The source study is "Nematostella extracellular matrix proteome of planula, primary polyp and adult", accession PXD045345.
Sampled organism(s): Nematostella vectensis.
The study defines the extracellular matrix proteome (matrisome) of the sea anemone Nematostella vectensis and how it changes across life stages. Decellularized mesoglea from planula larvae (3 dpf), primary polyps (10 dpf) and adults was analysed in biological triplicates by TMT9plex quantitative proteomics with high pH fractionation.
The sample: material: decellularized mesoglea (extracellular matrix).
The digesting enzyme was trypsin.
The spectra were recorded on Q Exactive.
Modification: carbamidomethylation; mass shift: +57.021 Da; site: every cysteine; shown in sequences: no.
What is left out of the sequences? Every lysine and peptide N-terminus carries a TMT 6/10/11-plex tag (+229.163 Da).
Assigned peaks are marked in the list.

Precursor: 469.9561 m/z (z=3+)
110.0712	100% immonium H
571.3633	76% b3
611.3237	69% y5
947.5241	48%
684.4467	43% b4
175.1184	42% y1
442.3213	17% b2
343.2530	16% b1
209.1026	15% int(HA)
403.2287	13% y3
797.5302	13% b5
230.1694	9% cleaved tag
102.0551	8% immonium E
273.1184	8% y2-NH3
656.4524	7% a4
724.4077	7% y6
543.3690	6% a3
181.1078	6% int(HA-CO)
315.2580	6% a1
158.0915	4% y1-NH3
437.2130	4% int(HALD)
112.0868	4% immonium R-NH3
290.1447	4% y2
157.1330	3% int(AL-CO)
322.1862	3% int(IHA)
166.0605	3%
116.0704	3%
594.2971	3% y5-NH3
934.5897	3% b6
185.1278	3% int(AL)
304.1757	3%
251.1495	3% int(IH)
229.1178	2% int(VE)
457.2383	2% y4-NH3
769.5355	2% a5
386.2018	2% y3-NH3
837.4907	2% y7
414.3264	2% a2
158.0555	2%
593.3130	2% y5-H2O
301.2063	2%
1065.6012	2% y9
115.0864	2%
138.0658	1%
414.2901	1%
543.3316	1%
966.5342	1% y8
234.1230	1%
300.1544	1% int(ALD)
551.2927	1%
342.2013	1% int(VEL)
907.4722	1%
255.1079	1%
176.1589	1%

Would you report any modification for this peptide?
None to report.

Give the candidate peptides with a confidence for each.
IVELIHALDR, probability 99%

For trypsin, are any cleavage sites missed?
None present.